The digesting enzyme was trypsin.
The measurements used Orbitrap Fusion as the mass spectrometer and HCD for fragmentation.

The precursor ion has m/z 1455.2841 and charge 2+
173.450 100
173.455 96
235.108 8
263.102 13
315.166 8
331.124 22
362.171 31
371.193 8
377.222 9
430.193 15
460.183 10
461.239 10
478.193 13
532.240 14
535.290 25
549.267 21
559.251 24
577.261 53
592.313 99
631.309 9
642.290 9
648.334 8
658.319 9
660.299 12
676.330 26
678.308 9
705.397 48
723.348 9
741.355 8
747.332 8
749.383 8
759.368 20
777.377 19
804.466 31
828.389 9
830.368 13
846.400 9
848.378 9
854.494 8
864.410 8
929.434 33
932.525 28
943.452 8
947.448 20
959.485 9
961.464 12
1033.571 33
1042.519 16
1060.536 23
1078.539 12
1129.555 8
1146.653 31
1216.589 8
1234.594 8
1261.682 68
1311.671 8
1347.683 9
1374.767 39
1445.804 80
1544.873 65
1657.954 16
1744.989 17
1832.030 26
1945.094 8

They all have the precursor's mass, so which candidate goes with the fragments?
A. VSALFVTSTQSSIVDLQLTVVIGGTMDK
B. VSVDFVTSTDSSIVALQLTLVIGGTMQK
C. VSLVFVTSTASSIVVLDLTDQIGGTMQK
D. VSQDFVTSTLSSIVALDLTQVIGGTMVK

Option D. Number of matched b and y ions: 2 for A, 0 for B, 2 for C and 23 for D.

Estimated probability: 0.99
Interpreted peaks: 235.108 -> int DF-CO | 263.102 -> int DF | 315.166 -> b3 | 331.124 -> int SQD | 362.171 -> int DFV | 377.222 -> y3 | 430.193 -> b4 | 461.239 -> y4-NH3 | 478.193 -> int SQDF | 535.290 -> y5 | 549.267 -> a5 | 559.251 -> b5-H2O | 577.261 -> b5 | 592.313 -> y6 | 648.334 -> a6 | 658.319 -> b6-H2O | 676.330 -> b6 | 705.397 -> y7 | 749.383 -> a7 | 759.368 -> b7-H2O | 777.377 -> b7 | 804.466 -> y8 | 846.400 -> b8-H2O | 864.410 -> b8 | 932.525 -> y9 | 947.448 -> b9-H2O | 1033.571 -> y10 | 1060.536 -> b10-H2O | 1078.539 -> b10 | 1146.653 -> y11 | 1234.594 -> b12-H2O | 1261.682 -> y12 | 1347.683 -> b13-H2O | 1374.767 -> y13 | 1445.804 -> y14 | 1544.873 -> y15 | 1657.954 -> y16 | 1744.989 -> y17 | 1832.030 -> y18 | 1945.094 -> y19